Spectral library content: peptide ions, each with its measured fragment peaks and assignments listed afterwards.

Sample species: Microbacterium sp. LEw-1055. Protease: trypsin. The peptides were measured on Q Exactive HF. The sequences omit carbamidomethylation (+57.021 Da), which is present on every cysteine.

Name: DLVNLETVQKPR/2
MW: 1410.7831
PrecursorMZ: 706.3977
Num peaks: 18
175.119 70 y1
200.139 96 internal-NL-CO
201.123 999 a2
213.237 143
214.119 287 internal-VN
228.135 176 internal-NL
229.118 816 b2
272.170 308 y2
328.186 243 b3
442.230 72 b4
471.430 58
528.325 101 y4
627.391 88 y5
728.441 305 y6
857.486 485 y7
970.557 276
1084.617 448 y9
1085.605 184
Chance of being right: 99%